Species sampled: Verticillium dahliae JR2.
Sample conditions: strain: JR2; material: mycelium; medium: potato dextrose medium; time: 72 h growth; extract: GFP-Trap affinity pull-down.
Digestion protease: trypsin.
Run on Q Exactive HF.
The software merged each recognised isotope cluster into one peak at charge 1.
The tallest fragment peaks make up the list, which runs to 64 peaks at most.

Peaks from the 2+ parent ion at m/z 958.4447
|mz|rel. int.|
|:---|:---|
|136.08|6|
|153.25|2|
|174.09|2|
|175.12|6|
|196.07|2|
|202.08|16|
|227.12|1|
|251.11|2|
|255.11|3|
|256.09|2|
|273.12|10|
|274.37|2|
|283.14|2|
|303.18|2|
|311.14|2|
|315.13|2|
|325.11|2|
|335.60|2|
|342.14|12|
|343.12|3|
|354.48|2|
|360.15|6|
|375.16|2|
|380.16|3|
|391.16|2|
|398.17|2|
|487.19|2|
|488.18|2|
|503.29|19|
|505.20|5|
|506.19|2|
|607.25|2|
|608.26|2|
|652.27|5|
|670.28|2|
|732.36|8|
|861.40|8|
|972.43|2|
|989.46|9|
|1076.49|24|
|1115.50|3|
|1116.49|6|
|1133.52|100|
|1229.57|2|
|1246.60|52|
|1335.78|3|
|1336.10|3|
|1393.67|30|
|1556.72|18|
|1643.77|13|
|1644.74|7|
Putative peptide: NSASYFLGSQENDSLQR
Est. probability: 0.99
Lower-ranked matches: none
Modified residues: none
Chemical formula: C80H122N24O31
Monoisotopic mass: 1914.8708 Da
Precursor error: +2.1 ppm
Backbone bonds with an ion: 13 of 16
Order taken from the database: N1-S2, N12-D13, S14-L15
Annotated peaks:
- 175.12: y(1)
- 303.18: y(2)
- 503.29: y(4)
- 732.36: y(6)
- 861.40: y(7)
- 989.46: y(8)
- 1076.49: y(9)
- 1133.52: y(10)
- 1246.60: y(11)
- 1393.67: y(12)
- 1556.72: y(13)
- 1643.77: y(14)
- 202.08: b(2)
- 273.12: b(3)
- 360.15: b(4)
- 670.28: b(6)
- 972.43: y(8)-NH3
- 1115.50: y(10)-H2O
- 1116.49: y(10)-NH3
- 1229.57: y(11)-NH3
- 255.11: b(3)-H2O
- 256.09: b(3)-NH3
- 342.14: b(4)-H2O
- 343.12: b(4)-NH3
- 505.20: b(5)-H2O
- 506.19: b(5)-NH3
- 652.27: b(6)-H2O
- 174.09: a(2)
- 283.14: int. YF-CO
- 311.14: int. YF
- 380.16: int. SYF-H2O
- 398.17: int. SYF
- 136.08: Y immonium